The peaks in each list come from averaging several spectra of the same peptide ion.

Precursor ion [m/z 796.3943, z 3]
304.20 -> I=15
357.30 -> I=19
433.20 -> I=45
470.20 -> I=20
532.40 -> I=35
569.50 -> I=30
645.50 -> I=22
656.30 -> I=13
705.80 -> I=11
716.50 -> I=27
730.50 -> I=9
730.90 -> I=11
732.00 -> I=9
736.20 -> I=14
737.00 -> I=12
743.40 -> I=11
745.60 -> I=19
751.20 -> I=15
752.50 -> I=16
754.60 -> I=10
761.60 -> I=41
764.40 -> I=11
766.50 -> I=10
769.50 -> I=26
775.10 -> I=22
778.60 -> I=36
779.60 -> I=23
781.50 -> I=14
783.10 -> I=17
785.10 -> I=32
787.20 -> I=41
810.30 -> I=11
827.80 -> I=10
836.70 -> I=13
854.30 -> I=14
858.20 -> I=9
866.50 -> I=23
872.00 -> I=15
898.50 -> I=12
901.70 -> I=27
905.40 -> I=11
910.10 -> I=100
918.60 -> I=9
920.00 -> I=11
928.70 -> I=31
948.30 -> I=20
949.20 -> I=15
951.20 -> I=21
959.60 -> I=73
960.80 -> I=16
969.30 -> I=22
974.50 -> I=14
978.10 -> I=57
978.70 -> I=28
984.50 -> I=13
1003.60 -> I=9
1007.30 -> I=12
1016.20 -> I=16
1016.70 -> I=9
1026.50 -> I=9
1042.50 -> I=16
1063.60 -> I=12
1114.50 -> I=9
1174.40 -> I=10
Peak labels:
304.20  y2
433.20  y3
532.40  y4
645.50  y5
716.50  y6
959.60  y8
745.60  y13++
810.30  y14++
866.50  y15++
910.10  y16++
1016.20  y18++
357.30  b3
569.50  b5
769.50  b7
898.50  b8
836.70  b15++
872.00  b16++
928.70  b17++
978.10  b18++
752.50  b7-NH3
Ranked matches:
* NELIVSLEQSNSNNEALVEER (high)
Formula: C98H163N29O40; Theoretical neutral mass: 2386.1612 Da; Explained intensity: 46%; Bonds covered: 11 of 20; Protein: Sporulation-specific protein 15 (spo15, Q10411); Residues: 1154-1174; Residues the ladder does not order: N1-L3, I4-V5, Q9-N13, N14-E15, E20-R21

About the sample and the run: Taxonomy: Schizosaccharomyces pombe. Fragmentation method: CID. Fragment masses are of low resolution, good to about 0.5 m/z.